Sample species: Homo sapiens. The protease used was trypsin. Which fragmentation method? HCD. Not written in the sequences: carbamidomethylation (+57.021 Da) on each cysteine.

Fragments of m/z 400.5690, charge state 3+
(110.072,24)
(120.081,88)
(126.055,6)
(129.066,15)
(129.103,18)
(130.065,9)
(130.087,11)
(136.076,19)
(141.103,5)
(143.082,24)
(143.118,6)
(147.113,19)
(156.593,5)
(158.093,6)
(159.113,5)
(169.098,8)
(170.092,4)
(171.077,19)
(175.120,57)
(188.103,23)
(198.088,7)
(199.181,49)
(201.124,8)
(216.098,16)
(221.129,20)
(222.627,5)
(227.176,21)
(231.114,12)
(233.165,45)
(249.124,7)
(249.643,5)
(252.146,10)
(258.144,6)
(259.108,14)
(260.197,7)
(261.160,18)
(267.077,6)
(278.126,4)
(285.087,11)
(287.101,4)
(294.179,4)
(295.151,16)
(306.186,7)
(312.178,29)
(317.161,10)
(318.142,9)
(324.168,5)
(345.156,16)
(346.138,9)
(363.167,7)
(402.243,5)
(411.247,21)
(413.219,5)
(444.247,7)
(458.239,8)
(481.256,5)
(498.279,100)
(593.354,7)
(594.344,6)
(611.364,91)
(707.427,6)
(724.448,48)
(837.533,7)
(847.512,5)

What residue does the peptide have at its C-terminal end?
Arginine, written R.

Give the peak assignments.
* 175.120 = y1 +R
* 312.178 = y2 +H
* 156.593 = y2^2+
* 411.247 = y3 +V
* 498.279 = y4 +S
* 249.643 = y4^2+
* 611.364 = y5 +L
* 306.186 = y5^2+
* 724.448 = y6 +I
* 837.533 = y7 +I
* 216.098 = b2 +NT
* 363.167 = b3 +F
* 158.093 = y1-17
* 295.151 = y2-17
* 481.256 = y4-17
* 593.354 = y5-18
* 707.427 = y6-17
* 198.088 = b2-18
* 345.156 = b3-18
* 346.138 = b3-17
* 458.239 = b4-18
* 188.103 = a2
* 199.181 = internal II-28
* 201.124 = internal LS
* 221.129 = internal TF-28
* 227.176 = internal II
* 231.114 = internal TF-18
* 233.165 = internal FI-28
* 249.124 = internal TF
* 261.160 = internal FI
* 324.168 = internal SVH
* 110.072 = imm(H)
* 120.081 = imm(F)

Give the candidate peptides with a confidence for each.
* NTFIILSVHR [99%]

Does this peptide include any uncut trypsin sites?
No missed sites.